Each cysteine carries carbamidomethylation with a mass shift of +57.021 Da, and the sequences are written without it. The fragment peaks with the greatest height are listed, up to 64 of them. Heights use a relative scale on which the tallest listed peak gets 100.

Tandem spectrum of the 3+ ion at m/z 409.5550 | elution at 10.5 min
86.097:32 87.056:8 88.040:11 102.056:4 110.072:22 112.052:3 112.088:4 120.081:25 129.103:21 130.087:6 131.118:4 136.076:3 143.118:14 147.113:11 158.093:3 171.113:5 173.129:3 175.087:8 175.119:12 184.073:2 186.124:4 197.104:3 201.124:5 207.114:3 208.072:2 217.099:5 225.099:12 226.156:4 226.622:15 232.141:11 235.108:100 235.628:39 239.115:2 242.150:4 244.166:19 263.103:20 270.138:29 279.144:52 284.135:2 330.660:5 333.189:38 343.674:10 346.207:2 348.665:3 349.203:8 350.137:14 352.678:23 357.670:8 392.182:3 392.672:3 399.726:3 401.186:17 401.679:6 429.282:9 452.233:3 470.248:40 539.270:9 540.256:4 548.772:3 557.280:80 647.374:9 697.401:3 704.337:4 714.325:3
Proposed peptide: IQNNDNVGKPK
Chance of being right: 99%
Mods: none
Precursor error: +1.4 ppm
Matched intensity: 15%
Bond coverage: 4 of 10
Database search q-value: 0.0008
Protein: Serine/arginine-rich splicing factor 4 (SRSF4, Q08170)
Organism: Homo sapiens
Residues whose order the peaks leave open: I1-Q2, N3-V7, G8-K9
Annotation: immonium L/I 86.097, immonium N 87.056, immonium D 88.040, y1-H2O 129.103, y1-NH3 130.087, y1 147.113, y2-H2O 226.156, b2 242.150, y2 244.166, y4 429.282, y10-NH3²⁺ 548.772

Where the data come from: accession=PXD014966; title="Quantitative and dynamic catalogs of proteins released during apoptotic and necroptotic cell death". This one is from Homo sapiens. Sample conditions: time: 1 h; method: label-free. Protease for the digest: trypsin. Precursor fragmentation: HCD.